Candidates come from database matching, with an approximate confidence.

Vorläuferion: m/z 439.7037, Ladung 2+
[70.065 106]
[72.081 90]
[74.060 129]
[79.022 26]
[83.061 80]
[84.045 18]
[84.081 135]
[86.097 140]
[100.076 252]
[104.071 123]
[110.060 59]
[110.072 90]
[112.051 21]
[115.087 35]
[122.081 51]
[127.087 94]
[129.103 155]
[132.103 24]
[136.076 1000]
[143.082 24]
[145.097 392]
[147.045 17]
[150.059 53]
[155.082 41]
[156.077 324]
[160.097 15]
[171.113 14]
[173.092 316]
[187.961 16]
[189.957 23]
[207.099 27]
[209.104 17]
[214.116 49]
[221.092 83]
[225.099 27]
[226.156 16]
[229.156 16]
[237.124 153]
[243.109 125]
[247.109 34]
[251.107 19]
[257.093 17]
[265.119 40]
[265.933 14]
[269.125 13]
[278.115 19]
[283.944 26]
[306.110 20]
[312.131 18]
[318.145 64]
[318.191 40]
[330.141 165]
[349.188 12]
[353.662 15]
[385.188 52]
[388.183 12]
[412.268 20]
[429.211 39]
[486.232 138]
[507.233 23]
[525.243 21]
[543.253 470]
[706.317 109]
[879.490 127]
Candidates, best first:
1) ATYGGVSSH (prob. 99%)
Chemical formula: C37H55N11O14 | Theoretical neutral mass: 877.3930 Da | Matched intensity: 66% | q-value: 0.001 | Precursor neutral mass: 877.393 Da
Interpreted peaks:
72.081  imm. V
74.060  imm. T
110.072  imm. H
136.076  imm. Y
145.097  a2
155.082  b2-18
156.077  y1
173.092  b2
221.092  internal YG
225.099  y2-18
237.124  internal TY-28
243.109  y2
247.109  internal TY-18
265.119  internal TY
278.115  internal YGG
312.131  y3-18
318.145  b3-18
330.141  y3
353.662  y7(2+)
429.211  y4
486.232  y5
525.243  y6-18
543.253  y6
706.317  y7

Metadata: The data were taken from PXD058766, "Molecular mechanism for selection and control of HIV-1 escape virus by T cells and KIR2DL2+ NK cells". The study's record names Homo sapiens and Human immunodeficiency virus 1. Conditions of this sample: strain: CD4.221-C*12:02; material: B lymphoblastoid cells; treatment: HIV-1 NL4-3 PolV472A infection; genotype: virus Pol V472A mutant; time: 3 days post infection; extract: HLA class I peptides (W6/32 immunoprecipitation); fraction: odd fraction pool. The peptides went into the measurement without being digested by a protease. MS instrument: Q Exactive HF.